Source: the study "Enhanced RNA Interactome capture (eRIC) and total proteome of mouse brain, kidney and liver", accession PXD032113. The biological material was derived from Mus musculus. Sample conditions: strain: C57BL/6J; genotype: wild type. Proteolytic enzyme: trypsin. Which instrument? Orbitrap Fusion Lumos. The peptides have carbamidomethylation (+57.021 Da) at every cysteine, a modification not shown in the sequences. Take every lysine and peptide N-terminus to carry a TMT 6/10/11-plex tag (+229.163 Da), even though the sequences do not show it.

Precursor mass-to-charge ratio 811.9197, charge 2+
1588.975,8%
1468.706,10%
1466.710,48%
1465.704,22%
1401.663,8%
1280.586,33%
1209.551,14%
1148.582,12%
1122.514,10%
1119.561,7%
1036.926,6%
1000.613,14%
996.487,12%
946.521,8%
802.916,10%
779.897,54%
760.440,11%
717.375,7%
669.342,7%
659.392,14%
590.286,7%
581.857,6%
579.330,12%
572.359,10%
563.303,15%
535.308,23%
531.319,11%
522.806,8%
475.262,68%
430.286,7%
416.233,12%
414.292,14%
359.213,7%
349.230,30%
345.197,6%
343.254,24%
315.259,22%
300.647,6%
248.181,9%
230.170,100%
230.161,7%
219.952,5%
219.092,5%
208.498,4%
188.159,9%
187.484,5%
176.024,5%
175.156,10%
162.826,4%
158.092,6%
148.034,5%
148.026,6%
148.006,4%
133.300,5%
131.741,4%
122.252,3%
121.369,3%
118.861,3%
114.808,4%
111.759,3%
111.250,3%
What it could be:
* IASASTWSDGGSVR | high, 99%
Mods: only the fixed ones
Theoretical neutral mass: 1621.8263 Da
Precursor mass error: -0.9 ppm
Intensity explained: 44%
From protein: Trinucleotide repeat-containing gene 6B protein (Tnrc6b, Q8BKI2)
Position in protein: 1609-1622
Residues whose order the peaks leave open: G10-R14
Ions assigned:
ion	m/z
y1-NH3	158.092
cleaved tag	230.170
a1	315.259
b1	343.254
b2	414.292
y5	475.262
b4	572.359
y6	590.286
b5	659.392
b6	760.440
precursor-H2O++	802.916
b7	946.521
y11	1122.514
b9	1148.582
y12	1209.551
y13	1280.586